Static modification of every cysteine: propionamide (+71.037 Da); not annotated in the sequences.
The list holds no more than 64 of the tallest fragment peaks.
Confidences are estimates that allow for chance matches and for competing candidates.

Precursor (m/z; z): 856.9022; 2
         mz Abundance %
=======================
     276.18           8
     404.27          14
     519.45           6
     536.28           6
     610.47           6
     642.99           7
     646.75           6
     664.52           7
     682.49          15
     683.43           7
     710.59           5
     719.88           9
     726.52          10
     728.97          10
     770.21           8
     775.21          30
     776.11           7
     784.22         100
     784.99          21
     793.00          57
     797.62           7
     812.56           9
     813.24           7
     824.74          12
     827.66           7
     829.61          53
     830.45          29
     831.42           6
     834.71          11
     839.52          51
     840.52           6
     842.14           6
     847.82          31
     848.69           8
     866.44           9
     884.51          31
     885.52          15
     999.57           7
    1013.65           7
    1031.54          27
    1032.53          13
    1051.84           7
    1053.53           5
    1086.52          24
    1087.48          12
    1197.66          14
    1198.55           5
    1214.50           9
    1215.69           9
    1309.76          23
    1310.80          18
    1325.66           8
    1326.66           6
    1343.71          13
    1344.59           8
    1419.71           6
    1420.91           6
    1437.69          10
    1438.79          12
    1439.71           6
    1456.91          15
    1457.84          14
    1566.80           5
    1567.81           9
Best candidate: KQIEQSDSDYDKEK
Assignment confidence: 99%
Bond coverage: 12 of 13
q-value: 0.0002
Stretches of unproven order: E13-K14
Fragment assignments:
276.18	y2
404.27	y3
519.45	y4
610.47	b5-NH3
664.52	y5-H2O
682.49	y5
683.43	y5 iso1
728.97	y12^2
784.22	b13^2 or y13-H2O^2
793.00	y13^2
797.62	y6
812.56	b7-NH3
829.61	b7
830.45	b7 iso1
847.82	prec-H2O^2
866.44	y7-H2O
884.51	y7
885.52	y7 iso1
999.57	y8
1013.65	b9-H2O
1031.54	b9
1032.53	b9 iso1
1086.52	y9
1087.48	y9 iso1
1197.66	y10-NH3
1198.55	y10-NH3 iso1
1214.50	y10
1309.76	b11
1310.80	b11 iso1
1325.66	y11-H2O
1343.71	y11
1344.59	y11 iso1
1419.71	b12-H2O
1420.91	b12-NH3
1437.69	b12
1438.79	y12-H2O
1456.91	y12
1457.84	y12 iso1
1567.81	y13-NH3

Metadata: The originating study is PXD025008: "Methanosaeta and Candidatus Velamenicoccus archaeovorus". The peptides come from proteins digested with trypsin. Note that the data were acquired on LTQ Orbitrap Velos with CID fragmentation. Fragment m/z values are accurate only to about 0.5.